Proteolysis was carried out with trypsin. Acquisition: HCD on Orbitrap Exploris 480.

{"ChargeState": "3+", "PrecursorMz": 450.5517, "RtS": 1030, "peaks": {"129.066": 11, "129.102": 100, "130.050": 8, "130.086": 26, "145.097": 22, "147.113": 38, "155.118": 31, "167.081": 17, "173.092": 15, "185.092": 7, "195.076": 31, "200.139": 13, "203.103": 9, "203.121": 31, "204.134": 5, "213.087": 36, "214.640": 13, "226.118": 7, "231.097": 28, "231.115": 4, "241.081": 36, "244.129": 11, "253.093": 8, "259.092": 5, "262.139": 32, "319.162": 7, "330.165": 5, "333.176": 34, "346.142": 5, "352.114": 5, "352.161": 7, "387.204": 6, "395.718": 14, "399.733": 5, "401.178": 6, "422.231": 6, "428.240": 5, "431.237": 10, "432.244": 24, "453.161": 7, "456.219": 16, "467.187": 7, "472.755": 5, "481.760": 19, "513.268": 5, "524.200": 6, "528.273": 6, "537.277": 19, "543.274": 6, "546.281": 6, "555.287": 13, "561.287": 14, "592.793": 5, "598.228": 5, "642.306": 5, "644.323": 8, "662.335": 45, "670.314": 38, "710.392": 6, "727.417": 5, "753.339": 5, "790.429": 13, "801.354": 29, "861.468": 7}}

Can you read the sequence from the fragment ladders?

The neutral mass is 1348.633 Da for the 3+ precursor at m/z 450.5517.

Starting from water plus a proton (19.018), the y series reads from the C-terminus:
y1 147.113: +128.095 = K
y2 262.139: +115.026 = D
y3 333.176: +71.037 = A
y4 432.244: +99.068 = V
y5 561.287: +129.043 = E
y6 662.335: +101.048 = T
y7 790.429: +128.094 = K
y8 861.468: +71.039 = A
Delta (MH+ - last y): 488.17 = an unread stretch

Result: [488.17 Da]AKTEVADK, incomplete where a mass is shown.

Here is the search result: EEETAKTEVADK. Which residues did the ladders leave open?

488.17 Da is EEET, whose residues add up to 488.175.
The peptide's calculated mass is 1348.636 Da.

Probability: 0.99
Assignments:
| m/z | ion |
|---|---|
| 129.10 | y1-H2O+ |
| 662.34 | y6+ |
| 147.11 | y1+ |
| 241.08 | b2-H2O+ |
| 333.18 | y3+ |
| 262.14 | y2+ |
| 231.10 | a2+ |
| 130.09 | y1-NH3+ |
| 432.24 | y4+ |
| 145.10 | internal TA-CO |
| 481.76 | y9++ |
| 537.28 | y10-H2O++ |
| 173.09 | internal TA |
| 395.72 | y7++ |
| 561.29 | y5+ |
| 200.14 | internal AK |
| 790.43 | y7+ |
| 244.13 | y2-H2O+ |
| 431.24 | y8++ |
| 644.32 | y6-H2O+ |
| 861.47 | y8+ |
| 546.28 | y10++ |
| 543.27 | y5-H2O+ |
| 387.20 | y7-NH3++ |
| 422.23 | y8-H2O++ |
| 259.09 | b2+ |
| 472.76 | y9-H2O++ |
| 330.17 | internal TEV |
Probably mixed in: VMDVHDGK, 2+, precursor 450.72. Ions: y2+ 204.13, b2+ 231.12, y3+ 319.16, b3+ 346.14, y4+ 456.22, y5+ 555.29, y6+ 670.31, y7+ 801.35